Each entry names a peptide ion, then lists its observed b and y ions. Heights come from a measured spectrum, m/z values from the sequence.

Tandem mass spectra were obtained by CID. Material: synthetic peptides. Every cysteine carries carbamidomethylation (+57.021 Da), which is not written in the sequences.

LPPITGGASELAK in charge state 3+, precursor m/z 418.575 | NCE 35
147.113	7	y1
166.121	1	y3++
211.144	17	b2
218.150	10	y2
230.642	2	y4++
274.158	43	y5++
308.197	1	b3
309.676	26	y6++
331.234	80	y3
338.187	12	y7++
366.698	6	y8++
421.281	2	b4
460.277	28	y4
522.290	3	y11++
522.329	3	b5
547.309	100	y5
570.817	3	y12++
579.350	3	b6
618.346	45	y6
636.372	1	b7
675.367	14	y7
707.409	1	b8
732.389	1	y8
794.441	1	b9
833.436	1	y9
923.483	1	b10

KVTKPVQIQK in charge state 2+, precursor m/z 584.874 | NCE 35
228.171	8	b2
275.171	8	y2
308.195	1	y5++
327.221	1	b6++
329.218	12	b3
356.721	1	y6++
388.255	9	y3
391.250	1	b7++
420.769	4	y7++
447.792	4	b8++
457.313	38	b4
471.293	19	y8++
511.821	22	b9++
516.314	7	y4
520.827	100	y9++
554.366	5	b5
615.382	2	y5
653.434	6	b6
712.435	98	y6
781.493	11	b7
840.530	14	y7
894.577	22	b8
941.578	54	y8
1022.636	19	b9
1040.646	18	y9

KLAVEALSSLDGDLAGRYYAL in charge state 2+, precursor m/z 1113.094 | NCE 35
313.223	1	b3
366.202	1	y3
412.292	3	b4
529.266	2	y4
541.334	7	b5
564.319	1	b11++
607.296	1	y11++
612.372	7	b6
650.343	1	b13++
663.838	1	y12++
685.367	5	y5
707.354	3	y13++
725.456	22	b7
742.388	31	y6
742.404	31	b15++
807.412	1	y15++
812.488	16	b8
813.425	24	y7
848.965	8	b17++
899.520	9	b9
907.452	1	y17++
926.509	42	y8
930.497	23	b18++
956.986	1	y18++
992.505	2	y19++
1012.028	35	b19++
1012.604	68	b10
1041.536	5	y9
1047.547	100	b20++
1098.558	57	y10
1127.631	33	b11
1184.652	3	b12
1213.585	27	y11
1299.679	27	b13
1326.669	13	y12
1412.763	11	b14
1413.701	34	y13
1483.800	20	b15
1500.733	42	y14
1540.822	3	b16
1613.817	12	y15
1684.854	14	y16
1696.923	6	b17
1813.897	7	y17
1859.986	1	b18
1912.965	4	y18
1984.002	3	y19

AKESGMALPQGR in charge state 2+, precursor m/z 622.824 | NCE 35
200.139	9	b2
232.140	2	y2
321.190	1	y6++
329.182	12	b3
338.160	1	b7++
360.199	2	y3
394.702	1	b8++
415.221	1	y8++
416.214	5	b4
443.229	1	b9++
457.252	100	y4
473.235	6	b5
507.258	1	b10++
523.258	1	y10++
535.769	1	b11++
570.336	33	y5
587.306	11	y11++
604.276	20	b6
641.373	35	y6
675.313	16	b7
772.413	14	y7
788.397	59	b8
829.435	26	y8
885.450	1	b9
916.467	42	y9
1013.508	3	b10
1045.510	49	y10
1070.530	1	b11

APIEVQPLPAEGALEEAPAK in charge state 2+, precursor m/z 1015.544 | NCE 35
315.203	2	y3
386.240	2	y4
411.224	5	b4
507.759	1	y10++
510.292	9	b5
515.282	2	y5
591.804	2	y12++
638.351	19	b6
644.325	2	y6
648.346	1	y13++
696.872	2	y14++
735.404	2	b7
757.409	1	y7
760.901	1	y15++
810.436	1	y16++
828.446	1	y8
848.488	13	b8
874.957	1	y17++
885.468	5	y9
931.499	1	y18++
945.540	1	b9
980.025	2	y19++
1014.510	1	y10
1085.547	1	y11
1145.620	3	b11
1182.600	38	y12
1202.642	1	b12
1273.679	1	b13
1295.684	4	y13
1386.763	1	b14
1392.737	100	y14
1515.805	2	b15
1520.796	11	y15
1619.864	6	y16
1644.848	3	b16
1715.885	5	b17
1748.906	1	y17
1812.938	1	b18
1861.991	1	y18
1883.975	1	b19

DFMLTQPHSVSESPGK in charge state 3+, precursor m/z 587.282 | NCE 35
204.134	1	y2
259.134	1	y5++
263.103	11	b2
301.187	1	y3
302.650	1	y6++
352.185	1	y7++
388.219	1	y4
394.143	11	b3
395.701	1	y8++
464.230	1	y9++
485.726	1	b8++
507.227	11	b4
512.757	24	y10++
517.262	1	y5
576.786	9	y11++
578.776	5	b10++
604.294	2	y6
608.275	4	b5
622.292	1	b11++
627.310	52	y12++
683.852	53	y13++
686.814	2	b12++
703.362	1	y7
730.330	3	b13++
736.333	5	b6
749.372	100	y14++
790.394	1	y8
807.367	1	b15++
833.386	1	b7
927.453	1	y9
970.445	1	b8
1024.506	1	y10
1057.477	1	b9
1243.578	1	b11

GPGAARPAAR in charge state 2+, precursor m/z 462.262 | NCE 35
155.081	13	b2
175.119	48	y1
212.103	15	b3
246.156	5	y2
255.643	2	b6++
283.140	18	b4
285.677	11	y5++
304.169	3	b7++
317.193	14	y3
339.688	11	b8++
354.177	13	b5
375.206	5	b9++
385.225	99	y8++
414.246	100	y4
433.751	36	y9++
510.278	44	b6
570.347	6	y5
607.331	4	b7
641.384	3	y6
678.368	15	b8
712.421	1	y7
749.405	70	b9
769.443	1	y8

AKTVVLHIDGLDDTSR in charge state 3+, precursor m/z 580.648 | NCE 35
175.119	1	y1
182.103	1	y3++
200.139	6	b2
250.166	1	b5++
262.151	1	y2
301.187	1	b3
306.708	1	b6++
363.199	4	y3
375.237	4	b7++
382.183	1	y7++
400.255	1	b4
431.779	5	b8++
478.226	4	y4
489.293	5	b9++
496.238	3	y9++
499.324	3	b5
517.803	12	b10++
564.768	5	y10++
593.253	5	y5
612.408	2	b6
621.310	7	y11++
631.859	4	b12++
670.844	10	y12++
689.372	3	b13++
706.337	12	y6
720.378	25	y13++
749.467	5	b7
763.358	9	y7
770.902	100	y14++
783.412	1	b15++
862.551	1	b8
878.385	13	y8
977.578	1	b9
991.469	6	y9
1034.599	1	b10
1128.528	2	y10
1147.683	1	b11
1241.612	1	y11
1340.680	1	y12
1439.749	1	y13